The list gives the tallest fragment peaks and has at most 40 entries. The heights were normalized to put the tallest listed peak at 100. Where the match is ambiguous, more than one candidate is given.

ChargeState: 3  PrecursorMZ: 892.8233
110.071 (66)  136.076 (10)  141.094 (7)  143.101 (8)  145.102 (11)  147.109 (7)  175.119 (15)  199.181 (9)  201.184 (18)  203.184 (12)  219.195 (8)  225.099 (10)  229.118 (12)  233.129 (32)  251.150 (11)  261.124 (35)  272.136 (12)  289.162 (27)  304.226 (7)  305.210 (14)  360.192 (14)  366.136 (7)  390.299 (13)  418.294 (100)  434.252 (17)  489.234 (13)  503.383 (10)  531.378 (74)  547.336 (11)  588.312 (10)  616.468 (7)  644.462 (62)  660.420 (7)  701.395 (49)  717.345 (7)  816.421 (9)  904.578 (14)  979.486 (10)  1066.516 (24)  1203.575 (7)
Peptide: (itraq8)-LILPYVELDLHSYDLGIENR
Estimated confidence: high
Runners-up: n/a
Calculated mass: 2675.4477 Da | Mass error: +0.1 ppm | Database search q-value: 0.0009 | Protein match: Isocitrate dehydrogenase [NADP] cytoplasmic (Idh1, P41562)
Marked peaks:
m/z 175.12: y1
m/z 289.16: y2
m/z 588.31: y5
m/z 701.40: y6
m/z 816.42: y7
m/z 979.49: y8
m/z 1066.52: y9
m/z 1203.58: y10
m/z 418.29: b1
m/z 531.38: b2
m/z 644.46: b3
m/z 904.58: b5
m/z 272.14: y2-NH3
m/z 390.30: a1
m/z 503.38: a2
m/z 616.47: a3
m/z 225.10: int HS
m/z 229.12: int VE
m/z 233.13: int PY-CO
m/z 251.15: int LH
m/z 261.12: int PY
m/z 360.19: int PYV
m/z 366.14: int SYD
m/z 489.23: int PYVE
m/z 717.35: int PYVELD
m/z 110.07: imm H
m/z 136.08: imm Y
m/z 305.21: whole tag

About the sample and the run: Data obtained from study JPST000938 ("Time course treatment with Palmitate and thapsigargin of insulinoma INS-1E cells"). Sample from Rattus rattus. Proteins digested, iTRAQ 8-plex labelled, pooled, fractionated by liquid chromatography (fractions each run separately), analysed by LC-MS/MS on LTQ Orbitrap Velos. Conditions of this sample: material: INS-1E insulinoma cells; strain: INS-1E. Cleavage enzyme: trypsin. Mass spectrometer: LTQ Orbitrap Velos. Fragmentation method: HCD.